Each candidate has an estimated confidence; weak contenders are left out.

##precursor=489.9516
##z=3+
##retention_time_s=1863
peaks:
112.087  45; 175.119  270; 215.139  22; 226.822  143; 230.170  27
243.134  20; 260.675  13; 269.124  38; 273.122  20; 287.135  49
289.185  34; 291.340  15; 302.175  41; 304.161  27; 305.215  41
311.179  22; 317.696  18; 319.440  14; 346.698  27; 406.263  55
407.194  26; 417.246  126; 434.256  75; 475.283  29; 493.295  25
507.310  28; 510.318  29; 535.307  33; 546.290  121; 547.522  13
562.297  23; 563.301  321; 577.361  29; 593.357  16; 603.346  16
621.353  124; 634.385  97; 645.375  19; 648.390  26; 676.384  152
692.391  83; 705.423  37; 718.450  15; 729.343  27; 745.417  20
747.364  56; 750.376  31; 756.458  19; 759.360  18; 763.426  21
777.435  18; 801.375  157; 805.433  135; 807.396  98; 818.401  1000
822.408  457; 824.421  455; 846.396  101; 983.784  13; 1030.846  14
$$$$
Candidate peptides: {"[TMTpro]-TSQAAAGGS[Dehydrated]K[TMTpro]": 0.40}
Neutral mass: 1466.833 Da
Assignments:
y2++: 260.675
y3++: 289.185
intact tag: 305.215
y4++: 317.696
b1: 406.263
b2-H2O: 475.283
b2: 493.295
y3: 577.361
a3: 593.357
b3-H2O: 603.346
b3: 621.353
y4: 634.385
b4: 692.391
y5: 705.423
b5-H2O: 745.417
b5: 763.426

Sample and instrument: Enzyme: trypsin. For these measurements the instrument was Orbitrap Fusion Lumos.